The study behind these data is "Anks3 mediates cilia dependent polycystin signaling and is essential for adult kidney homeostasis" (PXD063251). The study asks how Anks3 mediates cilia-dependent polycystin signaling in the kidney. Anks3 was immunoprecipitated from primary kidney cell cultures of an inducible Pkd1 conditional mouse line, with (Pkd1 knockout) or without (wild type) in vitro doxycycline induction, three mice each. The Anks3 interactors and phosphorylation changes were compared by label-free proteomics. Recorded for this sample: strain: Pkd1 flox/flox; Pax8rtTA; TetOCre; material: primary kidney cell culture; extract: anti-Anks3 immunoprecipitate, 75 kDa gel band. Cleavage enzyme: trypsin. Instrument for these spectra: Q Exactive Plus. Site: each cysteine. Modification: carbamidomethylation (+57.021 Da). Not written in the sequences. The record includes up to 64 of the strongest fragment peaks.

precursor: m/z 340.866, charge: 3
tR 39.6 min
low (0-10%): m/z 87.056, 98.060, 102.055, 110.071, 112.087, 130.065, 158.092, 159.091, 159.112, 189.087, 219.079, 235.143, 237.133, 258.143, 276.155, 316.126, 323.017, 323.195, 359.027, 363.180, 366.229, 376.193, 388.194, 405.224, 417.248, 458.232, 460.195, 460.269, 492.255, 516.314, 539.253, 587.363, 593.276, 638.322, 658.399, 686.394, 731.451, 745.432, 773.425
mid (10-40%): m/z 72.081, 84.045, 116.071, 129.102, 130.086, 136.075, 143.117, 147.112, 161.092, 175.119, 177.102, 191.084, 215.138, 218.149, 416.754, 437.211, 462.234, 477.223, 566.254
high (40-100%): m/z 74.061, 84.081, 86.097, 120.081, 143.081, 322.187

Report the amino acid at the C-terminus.
Lysine, symbol K.

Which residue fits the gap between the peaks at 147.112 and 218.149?
The interval measures 71.037 and matches alanine (A), residue mass 71.037.

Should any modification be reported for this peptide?
Modifications to report: none.

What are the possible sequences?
{"TSTFRPIAK": 0.99}

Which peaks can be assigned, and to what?
74.061 (y1²⁺); 84.081 (imm K-NH3); 86.097 (imm L/I); 112.087 (imm R-NH3); 120.081 (imm F); 129.102 (y1-H2O); 130.086 (y1-NH3); 147.112 (y1); 161.092 (a2); 189.087 (b2); 218.149 (y2); 366.229 (y6²⁺); 405.224 (internal TFR); 416.754 (y7²⁺); 460.269 (y8²⁺); 492.255 (internal STFR); 731.451 (y6)

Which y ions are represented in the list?
y1, y2, y6, y7 and y8.

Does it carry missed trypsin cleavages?
No.

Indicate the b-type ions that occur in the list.
b2.

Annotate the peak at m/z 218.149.
The ion y2 accounts for m/z 218.149: the last 2 residues (AK), charge 1+.